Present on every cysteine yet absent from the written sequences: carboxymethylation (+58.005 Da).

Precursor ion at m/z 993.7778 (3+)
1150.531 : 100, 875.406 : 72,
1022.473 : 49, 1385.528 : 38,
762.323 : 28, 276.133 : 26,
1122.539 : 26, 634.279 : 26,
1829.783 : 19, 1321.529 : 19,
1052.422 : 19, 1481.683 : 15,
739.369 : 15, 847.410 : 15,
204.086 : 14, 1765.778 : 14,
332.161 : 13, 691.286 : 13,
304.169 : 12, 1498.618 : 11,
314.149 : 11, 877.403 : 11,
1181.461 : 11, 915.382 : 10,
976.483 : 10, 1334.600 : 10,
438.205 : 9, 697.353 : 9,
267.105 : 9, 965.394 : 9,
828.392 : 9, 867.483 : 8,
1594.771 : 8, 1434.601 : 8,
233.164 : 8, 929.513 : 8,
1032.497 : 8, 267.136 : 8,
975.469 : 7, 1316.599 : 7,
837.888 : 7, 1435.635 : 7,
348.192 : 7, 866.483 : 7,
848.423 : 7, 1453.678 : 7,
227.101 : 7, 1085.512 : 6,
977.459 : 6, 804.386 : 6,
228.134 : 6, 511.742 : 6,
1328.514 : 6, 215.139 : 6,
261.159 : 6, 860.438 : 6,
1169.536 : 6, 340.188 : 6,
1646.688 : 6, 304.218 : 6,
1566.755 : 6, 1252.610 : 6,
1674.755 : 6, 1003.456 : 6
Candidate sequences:
* FRCPEALFQPSFLGM(+15.99)ESCGIHETTF - 0.99
Mods: oxidation on M15; Error: +6.4 ppm; Matched intensity: 72%; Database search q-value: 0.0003; Measured neutral mass: 2978.312 Da; Specificity: one end was not made by the enzyme; Order not shown by the fragments: F1-E5, P10-S11, G19-I20, H21-T23, T24-F25
Matched peaks:
1150.531 : 100 "b_9", 875.406 : 72 "b_7",
1022.473 : 49 "b_8", 1385.528 : 38 "y_12",
762.323 : 28 "b_6", 276.133 : 26 "internal-FQ",
1122.539 : 26 "a_9", 634.279 : 26 "y_5",
1829.783 : 19 "y_16", 1321.529 : 19 "y_12-CH4SO",
1052.422 : 19 "y_9", 1481.683 : 15 "b_12",
739.369 : 15 "unassigned", 847.410 : 15 "a_7",
204.086 : 14 "unassigned", 1765.778 : 14 "y_16-CH4SO",
332.161 : 13 "internal-PSF", 691.286 : 13 "b_5",
304.169 : 12 "unassigned", 1498.618 : 11 "y_13",
314.149 : 11 "internal-PSF-H2O", 877.403 : 11 "unassigned",
1181.461 : 11 "y_10", 915.382 : 10 "y_16²⁺",
976.483 : 10 "unassigned", 1334.600 : 10 "b_11",
438.205 : 9 "b_7²⁺", 697.353 : 9 "unassigned",
267.105 : 9 "unassigned", 965.394 : 9 "y_8",
828.392 : 9 "unassigned", 867.483 : 8 "unassigned",
1594.771 : 8 "b_13", 1434.601 : 8 "unassigned",
233.164 : 8 "internal-LF-CO", 929.513 : 8 "unassigned",
1032.497 : 8 "unassigned", 267.136 : 8 "y_2",
975.469 : 7 "unassigned", 1316.599 : 7 "b_11-H2O",
837.888 : 7 "unassigned", 1435.635 : 7 "unassigned",
348.192 : 7 "internal-SFL", 866.483 : 7 "unassigned",
848.423 : 7 "unassigned", 1453.678 : 7 "unassigned",
227.101 : 7 "internal-PE", 1085.512 : 6 "unassigned",
977.459 : 6 "unassigned", 804.386 : 6 "y_7",
228.134 : 6 "unassigned", 511.742 : 6 "b_8²⁺",
1328.514 : 6 "y_11", 215.139 : 6 "unassigned",
261.159 : 6 "internal-LF", 860.438 : 6 "unassigned",
1169.536 : 6 "unassigned", 340.188 : 6 "unassigned",
1646.688 : 6 "unassigned", 304.218 : 6 "unassigned",
1566.755 : 6 "unassigned", 1252.610 : 6 "unassigned",
1674.755 : 6 "unassigned", 1003.456 : 6 "unassigned"

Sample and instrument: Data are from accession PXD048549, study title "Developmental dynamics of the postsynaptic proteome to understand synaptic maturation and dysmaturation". The study covers Callithrix jacchus and Mus musculus. Sample conditions: health: normal; time: adult; extract: postsynaptic density fraction. The protease here was trypsin. Spectra were recorded on Q Exactive HF-X using HCD fragmentation.